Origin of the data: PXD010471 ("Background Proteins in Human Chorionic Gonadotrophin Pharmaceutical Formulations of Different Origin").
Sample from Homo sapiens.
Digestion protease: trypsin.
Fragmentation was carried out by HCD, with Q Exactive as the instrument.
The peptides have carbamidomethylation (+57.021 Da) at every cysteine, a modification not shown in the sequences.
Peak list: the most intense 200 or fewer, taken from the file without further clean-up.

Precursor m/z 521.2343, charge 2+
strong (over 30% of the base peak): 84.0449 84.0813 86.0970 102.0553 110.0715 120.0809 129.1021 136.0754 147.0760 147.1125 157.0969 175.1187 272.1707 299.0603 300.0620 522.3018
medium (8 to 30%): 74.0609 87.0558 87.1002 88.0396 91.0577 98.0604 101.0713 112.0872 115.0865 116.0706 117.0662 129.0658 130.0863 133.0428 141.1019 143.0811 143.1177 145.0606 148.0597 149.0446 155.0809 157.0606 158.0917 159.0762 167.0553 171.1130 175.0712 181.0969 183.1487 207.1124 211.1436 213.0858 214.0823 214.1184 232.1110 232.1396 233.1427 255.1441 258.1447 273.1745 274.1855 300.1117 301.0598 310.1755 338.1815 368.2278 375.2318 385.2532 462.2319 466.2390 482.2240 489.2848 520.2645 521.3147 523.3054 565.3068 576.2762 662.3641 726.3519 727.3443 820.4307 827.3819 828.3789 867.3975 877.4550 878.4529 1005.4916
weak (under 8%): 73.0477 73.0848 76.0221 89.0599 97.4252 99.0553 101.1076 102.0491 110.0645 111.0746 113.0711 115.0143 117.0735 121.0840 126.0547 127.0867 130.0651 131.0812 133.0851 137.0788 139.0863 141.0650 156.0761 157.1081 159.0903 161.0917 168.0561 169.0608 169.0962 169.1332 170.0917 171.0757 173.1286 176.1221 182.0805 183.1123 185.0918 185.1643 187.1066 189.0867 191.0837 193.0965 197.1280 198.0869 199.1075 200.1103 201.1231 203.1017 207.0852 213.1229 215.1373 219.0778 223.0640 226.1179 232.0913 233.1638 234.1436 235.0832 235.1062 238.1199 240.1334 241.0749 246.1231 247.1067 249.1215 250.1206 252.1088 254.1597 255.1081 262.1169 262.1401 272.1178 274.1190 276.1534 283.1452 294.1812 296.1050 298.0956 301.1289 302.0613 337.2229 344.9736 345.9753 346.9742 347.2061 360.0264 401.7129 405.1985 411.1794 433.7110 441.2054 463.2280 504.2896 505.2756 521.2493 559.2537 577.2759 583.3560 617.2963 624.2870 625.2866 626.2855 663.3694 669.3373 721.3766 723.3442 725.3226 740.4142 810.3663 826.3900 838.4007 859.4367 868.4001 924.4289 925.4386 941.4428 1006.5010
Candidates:
1. SSGSFNWEK 90%
Formula: C46H64N12O16 | Monoisotopic mass: 1040.4563 Da | Mass error: -2.2 ppm | Share of listed intensity explained: 22% | Bonds covered: 7 of 8 | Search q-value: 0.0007 | Observed mass: 1040.454 Da | Residues whose order the peaks leave open: none
Matched peaks: 129.10 y1-H2O | 120.08 F immonium | 147.08 a2 | 84.08 K-NH3 immonium | 102.06 E immonium | 147.11 y1 | 84.04 E-H2O immonium | 175.07 b2 | 130.09 y1-NH3 | 462.23 y3 | 157.06 b2-H2O | 576.28 y4 | 87.06 N immonium | 258.14 y2-H2O | 867.40 y7 | 214.08 b3-H2O | 159.09 W immonium | 276.15 y2 | 810.37 y6 | 723.34 y5 | 101.11 K immonium | 577.28 y4 iso1 | 868.40 y7 iso1 | 559.25 y4-NH3 | 232.09 b3 | 121.08 F immonium iso1